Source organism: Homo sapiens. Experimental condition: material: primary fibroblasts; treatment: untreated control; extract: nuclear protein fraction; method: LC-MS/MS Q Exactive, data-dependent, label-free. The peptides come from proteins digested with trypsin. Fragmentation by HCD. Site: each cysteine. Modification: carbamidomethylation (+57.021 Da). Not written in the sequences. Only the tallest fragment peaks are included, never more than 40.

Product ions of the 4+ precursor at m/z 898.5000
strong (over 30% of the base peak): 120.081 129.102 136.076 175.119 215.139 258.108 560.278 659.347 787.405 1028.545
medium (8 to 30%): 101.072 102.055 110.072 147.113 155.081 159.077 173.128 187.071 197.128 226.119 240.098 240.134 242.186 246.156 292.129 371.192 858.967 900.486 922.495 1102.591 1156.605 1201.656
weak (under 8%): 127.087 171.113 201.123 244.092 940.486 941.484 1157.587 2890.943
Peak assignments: y1+ at 175.12; y2+ at 246.16; y5+ at 560.28; y6+ at 659.35; y7+ at 787.41; y8+ at 900.49; y9+ at 1028.55; y10+ at 1156.61; b2+ at 187.07; b3+ at 258.11; b4+ at 371.19; b9+ at 941.48; b3-H2O+ at 240.10; a2+ at 159.08; VA internal at 171.11; LK internal at 242.19; NE internal at 244.09; Imm-Q at 101.07; Imm-E at 102.06
Proposed sequence: DAALKQ[+0.9840]LEALEKEKAAKLEILQQQLQVANEAR (uncertain, 50%); or DAALKQLEALEKEKAAKLEILQ[+0.9840]QQLQVANEAR (outside chance, 20%); or DAALKQLEALEKEKAAKLEILQQQLQVANEAR selected as M+1 (outside chance, 10%); or DAALKQLEALEKEKAAKLEILQQ[+0.9840]QLQVANEAR (outside chance, 10%)
Protein's organism: Homo sapiens; Observed mass: 3589.971 Da